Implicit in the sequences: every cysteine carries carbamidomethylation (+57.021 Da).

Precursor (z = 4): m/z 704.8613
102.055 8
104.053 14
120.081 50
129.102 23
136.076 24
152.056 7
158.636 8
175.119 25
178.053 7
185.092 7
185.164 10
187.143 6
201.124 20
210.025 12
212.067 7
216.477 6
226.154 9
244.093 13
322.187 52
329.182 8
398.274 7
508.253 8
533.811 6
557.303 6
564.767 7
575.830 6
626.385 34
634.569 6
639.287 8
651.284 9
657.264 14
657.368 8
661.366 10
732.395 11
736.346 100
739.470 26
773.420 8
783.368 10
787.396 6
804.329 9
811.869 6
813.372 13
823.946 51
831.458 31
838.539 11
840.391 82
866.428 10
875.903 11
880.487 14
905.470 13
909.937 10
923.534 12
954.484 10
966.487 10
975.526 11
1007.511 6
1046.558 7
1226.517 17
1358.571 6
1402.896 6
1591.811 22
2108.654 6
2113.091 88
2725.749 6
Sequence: LGKVDILVNNAGGGGPKPFDMPMADFR (99%)
PTMs: none; Chemical formula: C125H198N34O36S2; Calculated mass: 2815.4149 Da; Matched intensity: 45%; Cleavages seen: 15 of 26; Protein's organism: Escherichia coli; Order taken from the database: L1-V4, D5-I6, G14-K17, P18-D20, A24-D25
Peak annotations:
m/z 175.119: y1
m/z 322.187: y2
m/z 508.253: y4
m/z 639.287: y5
m/z 736.346: y6
m/z 1226.517: y10
m/z 783.368: y14 2+
m/z 811.869: y15 2+
m/z 840.391: y16 2+
m/z 875.903: y17 2+
m/z 398.274: b4
m/z 626.385: b6
m/z 739.470: b7
m/z 838.539: b8
m/z 533.811: b10 2+
m/z 975.526: b20 2+
m/z 226.154: int. PK
m/z 104.053: immonium M
m/z 120.081: immonium F

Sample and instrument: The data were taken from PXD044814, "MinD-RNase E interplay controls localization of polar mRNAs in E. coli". Sample organism: Escherichia coli. Conditions of this sample: strain: chi1488 (minicell-producing); material: minicells (cell poles); extract: anti-GFP pull-down of MS2-GFP-bound RNA, on-bead tryptic digest. Proteins were proteolysed with trypsin. Data acquired on Q Exactive Plus. Where isotope peaks gave a fragment's charge, it was converted to its singly charged m/z.